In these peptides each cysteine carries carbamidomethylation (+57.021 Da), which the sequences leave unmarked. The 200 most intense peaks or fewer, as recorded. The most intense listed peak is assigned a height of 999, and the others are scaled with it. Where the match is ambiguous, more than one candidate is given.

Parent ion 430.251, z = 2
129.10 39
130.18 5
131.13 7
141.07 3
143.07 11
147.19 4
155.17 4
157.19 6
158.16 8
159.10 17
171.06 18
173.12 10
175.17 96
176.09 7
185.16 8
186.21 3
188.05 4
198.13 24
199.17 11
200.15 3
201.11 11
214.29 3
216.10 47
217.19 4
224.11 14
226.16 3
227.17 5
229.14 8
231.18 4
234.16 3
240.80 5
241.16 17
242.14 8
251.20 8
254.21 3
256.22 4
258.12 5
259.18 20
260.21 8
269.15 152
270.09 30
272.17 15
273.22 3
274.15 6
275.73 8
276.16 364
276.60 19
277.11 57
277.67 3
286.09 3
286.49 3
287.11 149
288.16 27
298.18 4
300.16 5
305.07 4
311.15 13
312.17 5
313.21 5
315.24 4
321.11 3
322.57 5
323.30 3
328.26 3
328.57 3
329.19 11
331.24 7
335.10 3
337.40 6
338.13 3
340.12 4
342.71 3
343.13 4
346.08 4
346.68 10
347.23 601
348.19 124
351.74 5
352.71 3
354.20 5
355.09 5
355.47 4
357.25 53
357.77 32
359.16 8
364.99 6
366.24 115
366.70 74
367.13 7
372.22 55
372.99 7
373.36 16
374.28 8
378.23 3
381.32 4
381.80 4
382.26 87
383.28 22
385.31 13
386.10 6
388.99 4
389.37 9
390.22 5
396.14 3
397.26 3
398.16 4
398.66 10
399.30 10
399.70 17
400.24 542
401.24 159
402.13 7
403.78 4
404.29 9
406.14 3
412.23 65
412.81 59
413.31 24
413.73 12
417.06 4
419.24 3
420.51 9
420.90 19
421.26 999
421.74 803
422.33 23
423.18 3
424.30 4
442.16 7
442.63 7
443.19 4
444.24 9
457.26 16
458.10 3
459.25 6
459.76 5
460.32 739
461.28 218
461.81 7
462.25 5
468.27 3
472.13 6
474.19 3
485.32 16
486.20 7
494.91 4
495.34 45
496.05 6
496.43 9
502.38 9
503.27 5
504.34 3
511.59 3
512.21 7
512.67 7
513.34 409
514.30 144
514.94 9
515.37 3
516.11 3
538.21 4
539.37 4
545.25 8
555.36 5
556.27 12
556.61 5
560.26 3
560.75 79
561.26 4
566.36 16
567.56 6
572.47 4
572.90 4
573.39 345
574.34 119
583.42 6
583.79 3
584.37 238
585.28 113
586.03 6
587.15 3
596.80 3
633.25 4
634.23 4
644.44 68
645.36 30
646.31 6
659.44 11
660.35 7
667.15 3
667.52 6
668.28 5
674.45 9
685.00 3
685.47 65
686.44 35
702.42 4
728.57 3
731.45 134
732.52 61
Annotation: b_2 (129.10); y_1 (175.17); b_3-H2O (198.13); b_3 (216.10); b_4-H2O (269.15); y_2 (276.16); b_4 (287.11); y_3 (347.23); y_7++ (366.24); a_5 (372.22); b_5-H2O (382.26); b_5-H2O M+1 (383.28); b_5 (400.24); b_5 M+1 (401.24); precursor-H2O++ (421.26); y_4 (460.32); y_4 M+1 (461.28); b_6-H2O (495.34); b_6 (513.34); b_6 M+1 (514.30); y_5 (573.39); y_5 M+1 (574.34); b_7 (584.37); b_7 M+1 (585.28); y_6 (644.44); y_6 M+1 (645.36); b_8 (685.47); b_8 M+1 (686.44); y_7 (731.45); y_7 M+1 (732.52)
Candidate peptides:
* GASALIATR (prob. 0.99)
Intensity explained: 72%
Backbone bonds with an ion: 7 of 8
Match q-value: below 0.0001
Source protein: HP domain-containing protein (AB1Y20_017897, A0AB34JQ23)
Protein positions: 466-474
Observed mass: 858.487 Da

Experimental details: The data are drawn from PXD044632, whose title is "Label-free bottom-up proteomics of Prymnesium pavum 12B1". Species sampled: Prymnesium parvum. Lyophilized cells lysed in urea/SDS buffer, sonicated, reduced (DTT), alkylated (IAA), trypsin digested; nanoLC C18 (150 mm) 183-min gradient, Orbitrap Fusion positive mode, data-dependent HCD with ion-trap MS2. Recorded for this sample: strain: 12B1; material: lyophilized cell pellet; extract: tryptic peptides (urea/SDS lysate). Enzyme: trypsin. The fragmentation method was CID, and the measurements were made on Orbitrap Fusion. MS2 resolution: low (0.5 m/z tolerance).